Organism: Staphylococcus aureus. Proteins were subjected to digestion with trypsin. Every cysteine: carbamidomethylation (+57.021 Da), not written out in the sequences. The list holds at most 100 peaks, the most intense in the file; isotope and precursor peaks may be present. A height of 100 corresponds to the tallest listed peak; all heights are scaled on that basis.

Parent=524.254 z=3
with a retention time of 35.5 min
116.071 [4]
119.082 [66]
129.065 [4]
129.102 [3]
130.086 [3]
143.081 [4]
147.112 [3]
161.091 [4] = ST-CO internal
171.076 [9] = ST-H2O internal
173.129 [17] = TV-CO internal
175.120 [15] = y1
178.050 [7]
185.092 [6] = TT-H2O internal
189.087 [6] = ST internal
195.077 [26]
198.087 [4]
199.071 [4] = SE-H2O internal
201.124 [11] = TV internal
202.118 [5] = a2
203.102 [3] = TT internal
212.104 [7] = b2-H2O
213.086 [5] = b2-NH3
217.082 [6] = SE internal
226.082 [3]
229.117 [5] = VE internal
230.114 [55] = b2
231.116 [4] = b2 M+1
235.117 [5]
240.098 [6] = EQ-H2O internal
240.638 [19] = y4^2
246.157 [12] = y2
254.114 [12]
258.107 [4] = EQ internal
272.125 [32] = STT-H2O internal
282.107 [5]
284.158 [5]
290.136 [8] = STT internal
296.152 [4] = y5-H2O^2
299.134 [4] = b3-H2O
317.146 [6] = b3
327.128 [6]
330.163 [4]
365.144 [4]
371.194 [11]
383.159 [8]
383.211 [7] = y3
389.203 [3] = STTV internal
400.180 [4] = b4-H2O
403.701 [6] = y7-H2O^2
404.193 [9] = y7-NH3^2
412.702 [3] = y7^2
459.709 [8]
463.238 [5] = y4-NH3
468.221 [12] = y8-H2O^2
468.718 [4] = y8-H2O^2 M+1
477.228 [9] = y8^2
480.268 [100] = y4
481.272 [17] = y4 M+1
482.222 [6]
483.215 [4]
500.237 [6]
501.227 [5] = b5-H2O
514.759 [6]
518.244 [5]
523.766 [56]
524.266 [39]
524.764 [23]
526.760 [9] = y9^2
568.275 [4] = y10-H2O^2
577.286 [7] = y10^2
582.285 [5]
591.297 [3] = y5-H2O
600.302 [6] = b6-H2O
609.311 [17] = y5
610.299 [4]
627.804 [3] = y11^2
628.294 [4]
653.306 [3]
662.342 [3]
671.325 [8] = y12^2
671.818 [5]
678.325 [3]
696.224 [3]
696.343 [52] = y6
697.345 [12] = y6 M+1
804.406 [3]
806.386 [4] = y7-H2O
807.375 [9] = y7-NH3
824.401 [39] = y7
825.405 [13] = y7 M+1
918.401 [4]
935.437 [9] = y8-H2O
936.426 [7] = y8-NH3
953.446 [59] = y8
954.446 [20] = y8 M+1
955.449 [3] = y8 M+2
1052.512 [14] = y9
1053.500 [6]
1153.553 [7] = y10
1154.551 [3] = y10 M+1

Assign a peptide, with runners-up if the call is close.
TQSTTVEQSEPHAR (99%)

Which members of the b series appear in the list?
b2 and b3.

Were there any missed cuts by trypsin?
The peptide contains none.